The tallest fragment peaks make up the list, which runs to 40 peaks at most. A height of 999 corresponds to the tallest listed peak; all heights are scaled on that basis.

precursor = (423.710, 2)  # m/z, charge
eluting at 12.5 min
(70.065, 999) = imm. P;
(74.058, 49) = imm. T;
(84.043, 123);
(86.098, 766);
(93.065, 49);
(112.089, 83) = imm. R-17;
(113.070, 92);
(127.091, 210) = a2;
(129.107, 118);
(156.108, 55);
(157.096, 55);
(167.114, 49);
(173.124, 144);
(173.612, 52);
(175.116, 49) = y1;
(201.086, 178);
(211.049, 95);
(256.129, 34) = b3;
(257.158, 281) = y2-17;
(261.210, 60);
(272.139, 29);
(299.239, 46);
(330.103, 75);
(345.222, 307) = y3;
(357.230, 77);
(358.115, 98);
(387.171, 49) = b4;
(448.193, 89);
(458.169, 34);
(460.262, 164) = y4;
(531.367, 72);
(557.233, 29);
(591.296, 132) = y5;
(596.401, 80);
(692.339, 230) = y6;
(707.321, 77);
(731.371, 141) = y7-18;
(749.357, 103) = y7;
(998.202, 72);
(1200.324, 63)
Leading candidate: PGTMDAVR (very strong, 99%)
Formula: C34H59N11O12S
Calculated monoisotopic mass: 845.4065 Da
Matched intensity: 51%
Bonds covered: 6 of 7
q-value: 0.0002
Observed mass: 845.405 Da
Order taken from the database: A6-V7

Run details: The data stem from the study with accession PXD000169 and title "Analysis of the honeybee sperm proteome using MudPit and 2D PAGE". Organism(s): Apis mellifera. Sample conditions: material: sperm; time: adult male, 2-3 weeks after emergence; method: MudPIT, strong cation exchange then C18, Agilent QTOF. Protease for the digest: trypsin.